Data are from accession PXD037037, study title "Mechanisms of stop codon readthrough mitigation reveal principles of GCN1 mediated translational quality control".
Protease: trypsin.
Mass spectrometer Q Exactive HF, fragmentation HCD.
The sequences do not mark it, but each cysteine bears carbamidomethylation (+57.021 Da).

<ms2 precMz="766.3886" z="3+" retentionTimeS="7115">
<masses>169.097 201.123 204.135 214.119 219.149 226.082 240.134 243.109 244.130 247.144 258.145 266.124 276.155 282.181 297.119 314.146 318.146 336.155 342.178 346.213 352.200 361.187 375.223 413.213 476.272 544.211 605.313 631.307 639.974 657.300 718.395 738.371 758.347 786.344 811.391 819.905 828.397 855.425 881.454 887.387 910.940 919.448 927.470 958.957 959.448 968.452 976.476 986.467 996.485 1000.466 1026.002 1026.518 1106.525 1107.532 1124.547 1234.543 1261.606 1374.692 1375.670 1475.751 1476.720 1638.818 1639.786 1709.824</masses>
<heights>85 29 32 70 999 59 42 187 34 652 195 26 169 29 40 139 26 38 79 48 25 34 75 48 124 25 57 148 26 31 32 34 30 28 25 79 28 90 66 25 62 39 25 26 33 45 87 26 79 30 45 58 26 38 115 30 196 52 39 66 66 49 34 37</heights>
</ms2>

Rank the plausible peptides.
VFVNQAYTIHQDYLETVEK
Estimated probability: 99%
Other possibilities: none in contention

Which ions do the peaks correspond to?
- 276.16: y2+
- 375.22: y3+
- 476.27: y4+
- 605.31: y5+
- 718.40: y6+
- 881.45: y7+
- 996.49: y8+
- 1124.55: y9+
- 1261.61: y10+
- 631.31: y10++
- 1374.69: y11+
- 1475.75: y12+
- 738.37: y12++
- 1638.82: y13+
- 819.91: y13++
- 1709.82: y14+
- 855.43: y14++
- 919.45: y15++
- 976.48: y16++
- 1026.00: y17++
- 247.14: b2+
- 346.21: b3+
- 258.15: y2-H2O+
- 1106.53: y9-H2O+
- 1107.53: y9-NH3+
- 811.39: y13-NH3++
- 910.94: y15-NH3++
- 219.15: a2+
- 201.12: int(TV)
- 214.12: int(VN)
- 243.11: int(NQ)
- 266.12: int(HQ)
- 314.15: int(NQA)
- 318.15: int(AYT-H2O)
- 336.16: int(AYT)
- 342.18: int(VNQ)
- 352.20: int(TIH)
- 361.19: int(FVN)
- 413.21: int(VNQA)
- 544.21: int(HQDY)

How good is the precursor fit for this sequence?
Using the theoretical m/z of 766.3865, one obtains an error of +2.8 ppm.

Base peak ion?
m/z 219.149 is assigned as a2+, that is, the first 2 residues (VF), charge 1+, minus CO.

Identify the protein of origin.
Serpin domain-containing protein (srp-2, O17365, Caenorhabditis elegans), residues 86 to 104.